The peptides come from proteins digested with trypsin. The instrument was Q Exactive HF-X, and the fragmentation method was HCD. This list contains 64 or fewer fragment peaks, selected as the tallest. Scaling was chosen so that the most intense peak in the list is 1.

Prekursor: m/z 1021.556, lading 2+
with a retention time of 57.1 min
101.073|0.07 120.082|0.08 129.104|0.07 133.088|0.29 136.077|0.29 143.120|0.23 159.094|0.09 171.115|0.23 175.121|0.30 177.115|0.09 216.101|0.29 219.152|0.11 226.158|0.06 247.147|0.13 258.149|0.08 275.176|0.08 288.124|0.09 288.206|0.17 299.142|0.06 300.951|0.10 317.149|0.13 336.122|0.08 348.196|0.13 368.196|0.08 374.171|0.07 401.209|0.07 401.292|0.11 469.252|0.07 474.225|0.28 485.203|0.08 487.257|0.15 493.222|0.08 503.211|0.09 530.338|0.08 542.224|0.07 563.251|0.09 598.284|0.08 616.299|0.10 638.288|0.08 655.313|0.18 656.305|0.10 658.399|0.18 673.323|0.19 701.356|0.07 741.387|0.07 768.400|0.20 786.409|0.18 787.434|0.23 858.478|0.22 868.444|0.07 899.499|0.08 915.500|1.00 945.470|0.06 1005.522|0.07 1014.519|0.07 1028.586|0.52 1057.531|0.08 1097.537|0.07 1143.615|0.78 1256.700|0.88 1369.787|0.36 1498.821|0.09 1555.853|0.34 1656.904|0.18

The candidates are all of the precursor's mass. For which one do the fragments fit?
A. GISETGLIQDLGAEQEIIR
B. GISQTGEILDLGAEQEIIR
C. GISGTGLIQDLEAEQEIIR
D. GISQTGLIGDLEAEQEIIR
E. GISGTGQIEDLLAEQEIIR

B (GISQTGEILDLGAEQEIIR). Matched fragment ions of the b and y series: 14 for A, 22 for B, 9 for C, 13 for D and 9 for E.

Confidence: firm, 99%
Interpreted peaks: y(8) = 915.500 | y(11) = 1256.700 | y(10) = 1143.615 | y(9) = 1028.586 | y(12) = 1369.787 | y(14) = 1555.853 | y(1) = 175.121 | internal-SQ = 216.101 | y(6) = 787.434 | a(2) = 143.120 | b(2) = 171.115 | y(7) = 858.478 | b(8)-H2O = 768.400 | b(7) = 673.323 | b(7)-H2O = 655.313 | b(8) = 786.409 | y(15) = 1656.904 | y(5) = 658.399 | y(2) = 288.206 | b(5) = 487.257 | internal-SQT = 317.149 | y(3) = 401.292 | y(13) = 1498.821 | internal-TGE = 288.124 | b(3) = 258.149 | y(4) = 530.338 | b(4)-H2O = 368.196 | b(9) = 899.499 | internal-TGEI = 401.209 | b(10) = 1014.519 | Q immonium = 101.073 | internal-SQTG = 374.171